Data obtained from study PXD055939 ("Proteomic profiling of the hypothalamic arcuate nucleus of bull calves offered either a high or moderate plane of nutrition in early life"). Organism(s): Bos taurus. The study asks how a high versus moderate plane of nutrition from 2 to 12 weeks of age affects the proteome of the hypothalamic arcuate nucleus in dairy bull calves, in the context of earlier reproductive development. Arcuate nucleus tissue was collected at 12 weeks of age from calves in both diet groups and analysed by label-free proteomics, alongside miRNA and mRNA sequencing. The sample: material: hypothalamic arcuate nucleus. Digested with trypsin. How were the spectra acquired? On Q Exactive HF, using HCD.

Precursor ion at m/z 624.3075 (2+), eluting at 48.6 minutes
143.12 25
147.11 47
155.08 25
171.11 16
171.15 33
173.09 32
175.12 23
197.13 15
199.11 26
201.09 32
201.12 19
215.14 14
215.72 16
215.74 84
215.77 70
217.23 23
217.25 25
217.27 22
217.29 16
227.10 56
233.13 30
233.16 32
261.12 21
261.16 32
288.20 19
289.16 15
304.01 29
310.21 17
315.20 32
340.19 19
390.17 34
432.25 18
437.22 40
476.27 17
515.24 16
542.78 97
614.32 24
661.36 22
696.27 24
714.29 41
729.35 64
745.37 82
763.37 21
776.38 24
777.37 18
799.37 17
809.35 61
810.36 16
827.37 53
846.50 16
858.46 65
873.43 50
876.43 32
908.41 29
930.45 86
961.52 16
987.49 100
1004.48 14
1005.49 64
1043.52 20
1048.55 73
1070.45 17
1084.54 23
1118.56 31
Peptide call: YPEIMNANPAK
Probability correct: 0.99
Mods: none
Precursor error: -0.9 ppm
Cleavages seen: 7 of 10
Species: Bos taurus
Fragment annotation:
y1: 147.11
y2-NH3: 201.12
a2: 233.13
b2: 261.12
y3: 315.20
internal PEI: 340.19
b3: 390.17
y10 2+: 542.78
y6: 614.32
y7: 745.37
y8: 858.46
y9: 987.49
y10: 1084.54